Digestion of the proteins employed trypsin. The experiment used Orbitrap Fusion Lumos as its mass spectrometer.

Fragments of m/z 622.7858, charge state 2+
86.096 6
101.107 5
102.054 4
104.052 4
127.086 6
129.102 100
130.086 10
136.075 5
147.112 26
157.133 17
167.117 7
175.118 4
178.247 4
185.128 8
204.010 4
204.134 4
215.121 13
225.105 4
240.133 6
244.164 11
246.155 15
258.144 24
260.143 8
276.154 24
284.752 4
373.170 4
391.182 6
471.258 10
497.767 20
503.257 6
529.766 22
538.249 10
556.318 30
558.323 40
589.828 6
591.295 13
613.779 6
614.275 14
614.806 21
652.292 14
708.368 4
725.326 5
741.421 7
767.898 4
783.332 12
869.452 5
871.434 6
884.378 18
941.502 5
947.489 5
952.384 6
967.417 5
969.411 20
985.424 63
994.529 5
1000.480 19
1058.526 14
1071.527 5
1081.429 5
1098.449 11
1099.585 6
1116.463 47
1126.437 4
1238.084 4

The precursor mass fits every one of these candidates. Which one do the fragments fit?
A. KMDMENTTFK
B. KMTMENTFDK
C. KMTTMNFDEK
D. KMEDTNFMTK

Option C. The b and y ions that match come to 5 for A, 6 for B, 12 for C and 5 for D.

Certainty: 99%
Assigned peaks:
147.112  y1
276.154  y2
391.182  y3
538.249  y4
652.292  y5
783.332  y6
884.378  y7
985.424  y8
1116.463  y9
260.143  b2
969.411  b8
1098.449  b9
129.102  y1-H2O
130.086  y1-NH3
258.144  y2-H2O
373.170  y3-H2O
967.417  y8-H2O
952.384  b8-NH3
1081.429  b9-NH3
101.107  a1
613.779  prec-H2O^2
614.275  prec-NH3^2
102.054  E immonium
104.052  M immonium